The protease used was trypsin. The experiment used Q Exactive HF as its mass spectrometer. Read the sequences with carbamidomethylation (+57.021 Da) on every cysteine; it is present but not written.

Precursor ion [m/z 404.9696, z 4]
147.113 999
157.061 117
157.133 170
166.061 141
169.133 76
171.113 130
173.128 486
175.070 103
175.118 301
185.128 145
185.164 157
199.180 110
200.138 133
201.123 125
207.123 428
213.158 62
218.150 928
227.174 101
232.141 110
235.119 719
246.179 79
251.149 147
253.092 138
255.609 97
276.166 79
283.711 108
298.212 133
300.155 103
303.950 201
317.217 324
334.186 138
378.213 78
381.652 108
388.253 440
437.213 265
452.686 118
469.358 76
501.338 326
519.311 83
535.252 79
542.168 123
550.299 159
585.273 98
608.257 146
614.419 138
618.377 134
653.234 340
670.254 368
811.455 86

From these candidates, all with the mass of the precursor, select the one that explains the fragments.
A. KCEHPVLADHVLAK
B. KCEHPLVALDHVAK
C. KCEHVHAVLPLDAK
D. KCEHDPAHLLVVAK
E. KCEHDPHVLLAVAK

Candidate E. Matched b and y ion counts: 2 for A, 3 for B, 2 for C, 4 for D and 8 for E.

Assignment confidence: almost certain, 99%
Explained peaks: 147.11: y_1, 157.13: internal LA-CO, 171.11: internal AV, 185.13: internal LA, 185.16: internal VL-CO, 199.18: internal LL-CO, 200.14: y_2-H2O, 201.12: y_2-NH3, 207.12: internal PH-CO, 213.16: internal VL, 218.15: y_2, 227.17: internal LL, 235.12: internal PH, 253.09: internal HD, 298.21: internal LLA, 317.22: y_3, 334.19: internal PHV, 388.25: y_4, 452.69: b_7 2+, 501.34: y_5, 542.17: internal CEHD, 614.42: y_6, 653.23: b_5-NH3, 670.25: b_5